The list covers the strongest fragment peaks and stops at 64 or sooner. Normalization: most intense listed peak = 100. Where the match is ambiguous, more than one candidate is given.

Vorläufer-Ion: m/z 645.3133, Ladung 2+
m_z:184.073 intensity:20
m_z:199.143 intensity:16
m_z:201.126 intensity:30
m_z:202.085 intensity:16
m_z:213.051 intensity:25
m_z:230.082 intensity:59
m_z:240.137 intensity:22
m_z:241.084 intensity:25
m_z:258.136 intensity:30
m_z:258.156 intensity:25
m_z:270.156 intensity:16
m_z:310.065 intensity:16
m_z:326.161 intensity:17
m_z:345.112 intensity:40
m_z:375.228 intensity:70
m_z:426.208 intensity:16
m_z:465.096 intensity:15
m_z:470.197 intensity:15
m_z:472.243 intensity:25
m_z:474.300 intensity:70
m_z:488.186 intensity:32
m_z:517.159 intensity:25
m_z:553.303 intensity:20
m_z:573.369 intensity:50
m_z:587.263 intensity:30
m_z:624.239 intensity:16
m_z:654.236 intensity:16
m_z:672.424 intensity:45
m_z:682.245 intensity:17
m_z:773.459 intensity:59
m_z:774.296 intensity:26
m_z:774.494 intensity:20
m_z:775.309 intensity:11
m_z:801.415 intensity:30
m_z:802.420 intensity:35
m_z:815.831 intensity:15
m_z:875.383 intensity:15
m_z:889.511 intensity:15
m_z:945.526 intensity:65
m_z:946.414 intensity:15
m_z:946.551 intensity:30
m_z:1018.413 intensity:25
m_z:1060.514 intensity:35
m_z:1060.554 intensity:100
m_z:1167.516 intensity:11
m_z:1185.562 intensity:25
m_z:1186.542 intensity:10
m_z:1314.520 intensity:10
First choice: NDDGDTVVVVEK (confidence 99%)
Modified residues: none
Molecular formula: C53H88N14O23
Monoisotopic mass: 1288.6147 Da
Precursor mass error: -2.0 ppm
Matched intensity: 41%
Bonds covered: 7 of 11
Protein match: Syntaxin-2 (STX2, P32856)
Location: 14-25
Annotation: 202.085 -> a(2); 213.051 -> b(2)-NH3; 230.082 -> b(2); 345.112 -> b(3); 375.228 -> y(3); 474.300 -> y(4); 517.159 -> b(5); 573.369 -> y(5); 672.424 -> y(6); 945.526 -> y(9); 1060.554 -> y(10)

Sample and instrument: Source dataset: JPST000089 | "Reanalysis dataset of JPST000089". Sample origin: Homo sapiens. Experimental condition: strain: TIG-120; material: dermal fibroblast cells. The digest was prepared with trypsin. The mass spectrometer used for acquisition was TripleTOF 5600.